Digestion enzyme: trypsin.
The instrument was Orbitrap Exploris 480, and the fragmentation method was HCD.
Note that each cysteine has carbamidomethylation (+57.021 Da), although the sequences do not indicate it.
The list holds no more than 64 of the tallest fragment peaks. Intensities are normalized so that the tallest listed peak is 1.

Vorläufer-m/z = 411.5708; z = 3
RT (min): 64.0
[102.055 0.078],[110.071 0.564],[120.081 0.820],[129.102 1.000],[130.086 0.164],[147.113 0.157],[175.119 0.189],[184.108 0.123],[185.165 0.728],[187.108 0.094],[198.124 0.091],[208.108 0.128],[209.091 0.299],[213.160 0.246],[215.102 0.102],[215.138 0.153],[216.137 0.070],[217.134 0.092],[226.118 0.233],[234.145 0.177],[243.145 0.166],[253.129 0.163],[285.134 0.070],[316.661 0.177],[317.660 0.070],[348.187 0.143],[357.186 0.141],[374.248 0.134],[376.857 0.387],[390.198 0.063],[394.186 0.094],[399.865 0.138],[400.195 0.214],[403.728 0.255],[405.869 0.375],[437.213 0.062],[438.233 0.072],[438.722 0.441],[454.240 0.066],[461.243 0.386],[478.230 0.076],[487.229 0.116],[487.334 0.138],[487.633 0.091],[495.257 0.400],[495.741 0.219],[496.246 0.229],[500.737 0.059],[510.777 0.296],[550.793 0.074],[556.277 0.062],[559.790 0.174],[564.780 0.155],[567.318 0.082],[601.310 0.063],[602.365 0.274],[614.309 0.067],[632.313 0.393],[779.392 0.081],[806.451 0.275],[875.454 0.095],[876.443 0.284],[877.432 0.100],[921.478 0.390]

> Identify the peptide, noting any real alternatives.
VLVDGFDIAKR (very high, 99%)

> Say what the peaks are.
mz,ion
120.081,Imm-F
175.119,y1
185.165,a2
213.160,b2
374.248,y3
403.728,y7^2+
461.243,y8^2+
487.334,y4
510.777,y9^2+
567.318,y10^2+
602.365,y5
806.451,y7
921.478,y8
Looks chimeric with: NKNPFHFNSK (3+, m/z 411.54): y1 147.113, y2 234.145, b2 243.145, y3 348.187, b3 357.186, b4 454.240, y4 495.257, b5 601.310, y5 632.313